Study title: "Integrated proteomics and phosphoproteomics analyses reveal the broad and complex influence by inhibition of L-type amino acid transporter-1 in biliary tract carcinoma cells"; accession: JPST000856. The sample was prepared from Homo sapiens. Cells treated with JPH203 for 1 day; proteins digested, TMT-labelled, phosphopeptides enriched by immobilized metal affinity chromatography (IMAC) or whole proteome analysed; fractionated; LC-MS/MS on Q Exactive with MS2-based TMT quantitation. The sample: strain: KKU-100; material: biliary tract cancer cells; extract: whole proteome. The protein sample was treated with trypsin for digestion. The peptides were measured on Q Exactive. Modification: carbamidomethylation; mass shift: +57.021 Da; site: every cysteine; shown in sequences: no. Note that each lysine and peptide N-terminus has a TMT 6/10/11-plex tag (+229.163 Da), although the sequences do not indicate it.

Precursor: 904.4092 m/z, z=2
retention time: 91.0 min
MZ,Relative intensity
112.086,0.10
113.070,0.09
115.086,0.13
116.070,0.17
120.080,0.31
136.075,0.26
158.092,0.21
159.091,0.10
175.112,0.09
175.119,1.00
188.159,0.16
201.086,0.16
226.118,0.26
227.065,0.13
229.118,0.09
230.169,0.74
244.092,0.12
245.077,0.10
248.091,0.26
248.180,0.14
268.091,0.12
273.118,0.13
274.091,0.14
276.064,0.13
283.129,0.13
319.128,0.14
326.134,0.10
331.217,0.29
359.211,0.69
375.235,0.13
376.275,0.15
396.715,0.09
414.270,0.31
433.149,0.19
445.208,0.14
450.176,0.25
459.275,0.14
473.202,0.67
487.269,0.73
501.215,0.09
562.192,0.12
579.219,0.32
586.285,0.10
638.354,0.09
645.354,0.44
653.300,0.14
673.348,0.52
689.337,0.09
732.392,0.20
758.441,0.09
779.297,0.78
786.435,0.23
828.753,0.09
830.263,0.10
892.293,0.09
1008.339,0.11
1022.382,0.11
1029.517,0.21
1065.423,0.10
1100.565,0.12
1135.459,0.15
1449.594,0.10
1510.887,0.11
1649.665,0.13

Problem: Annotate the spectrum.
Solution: 112.09 [imm R-NH3], 158.09 [y1-NH3], 159.09 [imm W], 175.12 [y1], 201.09 [int. AE], 230.17 [intact tag], 244.09 [int. QD], 273.12 [y2-NH3], 276.06 [int. CD], 331.22 [a1], 359.21 [b1], 433.15 [y3-NH3], 450.18 [y3], 459.28 [a2], 487.27 [b2], 562.19 [y4-NH3], 579.22 [y4], 645.35 [a3], 673.35 [b3], 758.44 [a4], 779.30 [y6], 786.44 [b4], 1022.38 [y8], 1029.52 [b6], 1100.57 [b7], 1135.46 [y9], 1449.59 [y11]

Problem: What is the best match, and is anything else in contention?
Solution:
1) EQWIQDAEECDR | 99%

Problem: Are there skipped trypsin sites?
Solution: None.